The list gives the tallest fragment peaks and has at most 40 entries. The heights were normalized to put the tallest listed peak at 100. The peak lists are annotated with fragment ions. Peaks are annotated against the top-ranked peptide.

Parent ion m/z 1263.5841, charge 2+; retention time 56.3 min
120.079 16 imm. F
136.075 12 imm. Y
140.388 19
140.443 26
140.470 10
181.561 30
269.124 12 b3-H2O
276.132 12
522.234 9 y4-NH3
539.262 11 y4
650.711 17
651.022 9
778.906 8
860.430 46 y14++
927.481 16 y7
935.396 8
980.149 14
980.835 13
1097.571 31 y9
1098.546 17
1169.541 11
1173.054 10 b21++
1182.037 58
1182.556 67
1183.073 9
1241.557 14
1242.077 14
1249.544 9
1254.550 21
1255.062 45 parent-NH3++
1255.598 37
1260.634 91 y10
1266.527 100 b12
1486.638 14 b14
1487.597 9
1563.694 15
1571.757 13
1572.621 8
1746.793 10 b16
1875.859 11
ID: ATNYNAGDRSTDYGIFQINSRY (highly likely)
Calculated monoisotopic mass: 2525.1571 Da | Precursor mass error: -1.4 ppm | Matched intensity: 47% | Protein's organism: Homo sapiens

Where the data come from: The analysed material came from Homo sapiens. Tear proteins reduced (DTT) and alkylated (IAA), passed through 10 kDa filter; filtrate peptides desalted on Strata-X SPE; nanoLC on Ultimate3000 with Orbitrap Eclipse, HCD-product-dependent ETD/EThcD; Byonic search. Experimental condition: material: tear fluid; extract: endogenous peptides (10 kDa filtrate). The peptides went into the measurement without being digested by a protease. Mass spectrometer: Orbitrap Eclipse. Fragmentation method: HCD.